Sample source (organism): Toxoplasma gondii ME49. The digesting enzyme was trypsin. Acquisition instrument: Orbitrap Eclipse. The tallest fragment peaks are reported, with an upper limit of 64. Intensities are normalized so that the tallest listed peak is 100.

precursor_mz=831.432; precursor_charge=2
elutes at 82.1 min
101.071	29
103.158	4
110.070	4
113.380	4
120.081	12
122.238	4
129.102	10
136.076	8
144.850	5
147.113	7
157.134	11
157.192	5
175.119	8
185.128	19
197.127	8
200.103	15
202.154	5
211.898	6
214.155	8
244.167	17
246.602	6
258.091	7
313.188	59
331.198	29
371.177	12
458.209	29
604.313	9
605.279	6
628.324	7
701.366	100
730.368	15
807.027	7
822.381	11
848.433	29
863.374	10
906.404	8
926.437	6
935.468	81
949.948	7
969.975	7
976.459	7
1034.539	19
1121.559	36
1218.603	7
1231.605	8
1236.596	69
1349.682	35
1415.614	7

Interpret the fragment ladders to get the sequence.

At charge 2+, a precursor m/z of 831.432 gives a neutral mass of 1660.849 Da.

Start at 19.018 (water plus a proton) and follow the y series from the C-terminus:
y1 147.113: +128.095 = K
y2 244.167: +97.054 = P
y3 331.198: +87.031 = S
y5 604.313: +273.115 = a mass that would fit C(+57.02) + L/I, or S + W
y6 701.366: +97.053 = P
y7 848.433: +147.067 = F
y8 935.468: +87.035 = S
y9 1034.539: +99.071 = V
y10 1121.559: +87.020 = S
y11 1236.596: +115.037 = D
y12 1349.682: +113.086 = L/I
What remains between the final y ion and the whole peptide (MH+)? 312.17 = an unread stretch

b series, reading in from the N-terminus, initial value a proton (1.007):
b2 185.128: +184.121 = a mass that would fit A + L/I
b3 313.188: +128.060 = Q
b? 628.324: +315.136 = a mass that would fit E + W

That gives (184.121 Da)QLDSVSFP(273.115 Da)SPK; these steps do not settle the rest. Read L as L or I.

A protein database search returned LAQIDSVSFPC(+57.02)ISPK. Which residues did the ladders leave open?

- LA: calculated 184.121, observed 184.121
- C(+57.02)I: calculated 273.115, observed 273.115
Calculated mass 1660.849 Da; observed 1660.849 Da.

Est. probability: 99%
Peak labels: 701.366 y6; 935.468 y8; 1236.596 y11; 313.188 b3; 1121.559 y10; 1349.682 y12; 331.198 y3; 101.071 imm(Q); 458.209 internal PC(+57.02)IS; 848.433 y7; 185.128 b2; 1034.539 y9; 244.167 y2; 730.368 y13-H2O++; 200.103 internal AQ; 120.081 imm(F); 371.177 internal PC(+57.02)I; 157.134 a2; 129.102 y1-H2O; 604.313 y5; 147.113 y1; 628.324 b6; 258.091 internal PC(+57.02)